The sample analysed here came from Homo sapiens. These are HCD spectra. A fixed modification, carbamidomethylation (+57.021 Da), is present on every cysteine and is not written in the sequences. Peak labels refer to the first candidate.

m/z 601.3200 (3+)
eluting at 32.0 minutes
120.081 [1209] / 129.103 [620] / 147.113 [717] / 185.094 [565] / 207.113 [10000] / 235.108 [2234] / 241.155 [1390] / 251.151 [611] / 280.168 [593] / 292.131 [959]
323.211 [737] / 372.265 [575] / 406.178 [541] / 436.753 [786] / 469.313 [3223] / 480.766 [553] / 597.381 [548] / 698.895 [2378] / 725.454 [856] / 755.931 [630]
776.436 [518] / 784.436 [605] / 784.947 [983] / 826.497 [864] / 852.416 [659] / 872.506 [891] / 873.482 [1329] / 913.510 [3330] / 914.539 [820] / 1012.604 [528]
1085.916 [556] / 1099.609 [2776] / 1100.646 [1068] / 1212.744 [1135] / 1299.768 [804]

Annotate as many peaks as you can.
147.113: y1
372.265: y3
469.313: y4
597.381: y5
913.510: y8
1099.609: y10
698.895: y13 2+
784.436: y15 2+
235.108: b2
292.131: b3
406.178: b4
129.103: y1-H2O
207.113: a2
185.094: internal-PS
323.211: internal-PPK
120.081: imm F

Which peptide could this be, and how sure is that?
SFGNPSISVSTQQPPKK
Certainty: 0.99
Runners-up: none in contention

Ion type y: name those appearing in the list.
y1, y3, y4, y5, y8, y10, y13 and y15.

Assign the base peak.
The peak at m/z 207.113 is the ion a2, which here means the first 2 residues (SF), charge 1+, minus CO.

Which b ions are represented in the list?
b2, b3 and b4.